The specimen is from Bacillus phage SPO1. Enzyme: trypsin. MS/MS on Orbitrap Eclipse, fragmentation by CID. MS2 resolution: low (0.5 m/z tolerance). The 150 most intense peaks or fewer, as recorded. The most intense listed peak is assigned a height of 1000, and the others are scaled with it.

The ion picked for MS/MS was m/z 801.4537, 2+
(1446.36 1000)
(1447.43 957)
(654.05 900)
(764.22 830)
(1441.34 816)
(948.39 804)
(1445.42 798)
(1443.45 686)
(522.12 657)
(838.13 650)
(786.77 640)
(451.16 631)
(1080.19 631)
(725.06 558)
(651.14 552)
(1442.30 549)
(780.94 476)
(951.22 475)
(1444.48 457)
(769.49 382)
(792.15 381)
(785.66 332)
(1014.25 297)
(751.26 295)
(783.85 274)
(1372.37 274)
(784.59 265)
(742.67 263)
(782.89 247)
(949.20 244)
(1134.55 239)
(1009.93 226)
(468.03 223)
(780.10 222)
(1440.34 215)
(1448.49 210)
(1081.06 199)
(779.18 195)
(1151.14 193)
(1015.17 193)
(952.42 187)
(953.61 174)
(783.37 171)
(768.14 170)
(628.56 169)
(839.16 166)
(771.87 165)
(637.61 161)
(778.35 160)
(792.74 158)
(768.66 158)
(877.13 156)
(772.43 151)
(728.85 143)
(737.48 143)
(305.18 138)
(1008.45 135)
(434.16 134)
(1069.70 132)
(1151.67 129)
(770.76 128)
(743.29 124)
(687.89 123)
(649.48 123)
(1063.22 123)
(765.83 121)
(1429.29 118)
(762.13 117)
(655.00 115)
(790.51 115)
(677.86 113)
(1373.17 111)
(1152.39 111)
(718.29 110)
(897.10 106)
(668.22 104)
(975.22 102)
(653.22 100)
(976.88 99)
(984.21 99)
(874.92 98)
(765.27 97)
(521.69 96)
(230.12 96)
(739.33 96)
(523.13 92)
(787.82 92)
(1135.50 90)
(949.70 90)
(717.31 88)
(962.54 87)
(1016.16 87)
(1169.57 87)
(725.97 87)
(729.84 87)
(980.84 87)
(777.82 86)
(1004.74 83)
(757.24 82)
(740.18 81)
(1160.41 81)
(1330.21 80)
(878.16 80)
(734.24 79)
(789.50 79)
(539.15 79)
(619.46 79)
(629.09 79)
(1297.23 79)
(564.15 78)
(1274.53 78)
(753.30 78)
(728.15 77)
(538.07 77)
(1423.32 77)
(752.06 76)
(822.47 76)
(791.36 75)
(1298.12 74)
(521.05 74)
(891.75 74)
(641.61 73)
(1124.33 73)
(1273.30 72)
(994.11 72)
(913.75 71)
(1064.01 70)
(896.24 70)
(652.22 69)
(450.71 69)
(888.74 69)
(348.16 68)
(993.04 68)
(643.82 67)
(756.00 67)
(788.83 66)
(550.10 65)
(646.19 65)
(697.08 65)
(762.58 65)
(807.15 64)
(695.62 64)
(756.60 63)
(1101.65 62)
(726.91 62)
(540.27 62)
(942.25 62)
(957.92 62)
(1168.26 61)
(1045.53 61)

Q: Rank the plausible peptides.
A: (+304.21)-M(+31.99)ADAILEAK(+304.21)
Chance of being right: 90%

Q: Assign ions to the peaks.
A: y1 (451.16), y2 (522.12), y3 (651.14), y4 (764.22), y6 (948.39), y8 (1134.55), b1 (468.03), b2 (539.15), b3 (654.05), b4 (725.06), b5 (838.13), b6 (951.22), b7 (1080.19), b2-H2O (521.05), a4 (697.08), precursor-H2O^2 (792.15), y2+i (523.13), y3+i (652.22), b3+i (655.00), b4+i (725.97), y4+i (765.27), b5+i (839.16), y6+i (949.20), b7+i (1081.06), y8+i (1135.50)